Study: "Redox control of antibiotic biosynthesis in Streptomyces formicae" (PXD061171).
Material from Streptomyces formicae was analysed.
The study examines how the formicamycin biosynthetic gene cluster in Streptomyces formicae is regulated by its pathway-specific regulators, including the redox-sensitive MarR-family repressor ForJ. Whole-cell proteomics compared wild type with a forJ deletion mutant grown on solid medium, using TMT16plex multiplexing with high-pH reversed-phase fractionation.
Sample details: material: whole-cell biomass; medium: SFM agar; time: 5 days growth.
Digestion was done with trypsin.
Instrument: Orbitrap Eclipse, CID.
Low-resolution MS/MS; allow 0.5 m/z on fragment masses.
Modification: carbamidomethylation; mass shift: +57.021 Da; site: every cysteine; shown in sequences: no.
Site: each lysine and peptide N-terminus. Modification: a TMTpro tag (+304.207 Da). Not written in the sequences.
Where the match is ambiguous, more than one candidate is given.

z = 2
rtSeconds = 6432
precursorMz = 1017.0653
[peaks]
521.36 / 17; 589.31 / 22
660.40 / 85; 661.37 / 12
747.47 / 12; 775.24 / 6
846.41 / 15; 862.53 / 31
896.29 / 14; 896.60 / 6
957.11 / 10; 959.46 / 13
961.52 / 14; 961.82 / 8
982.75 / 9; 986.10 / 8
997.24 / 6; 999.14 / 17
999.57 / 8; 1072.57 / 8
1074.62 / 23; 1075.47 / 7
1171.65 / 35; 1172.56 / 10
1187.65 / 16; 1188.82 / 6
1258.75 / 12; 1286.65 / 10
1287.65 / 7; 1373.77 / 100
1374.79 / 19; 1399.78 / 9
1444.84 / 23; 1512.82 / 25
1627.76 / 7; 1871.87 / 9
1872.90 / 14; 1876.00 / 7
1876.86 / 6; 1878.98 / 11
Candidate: TDLLDVLLADAPPYGR
Assignment confidence: 99%
Chemical formula: C86[13C]7H150N20[15N]2O28; Precursor error: -0.2 ppm; Bond coverage: 11 of 15; Organism: Streptomyces formicae; Observed mass: 2032.116 Da; Residues the ladder does not order: P12-R16
Matched peaks: b10 (1373.77), y6 (660.40), y11 (1171.65), b5 (862.53), y14 (1512.82), b7 (1074.62), b11 (1444.84), y5 (589.31), b10 M+1 (1374.79), b2 (521.36), b8 (1187.65), y8 (846.41), b6 (961.52), y9 (959.46), b4 (747.47), y6 M+1 (661.37), b9 (1258.75), y12 (1286.65), y11 M+1 (1172.56), y13 (1399.78), y10 (1072.57), b7 M+1 (1075.47), y12 M+1 (1287.65), y15 (1627.76), y7 (775.24), b8 M+1 (1188.82)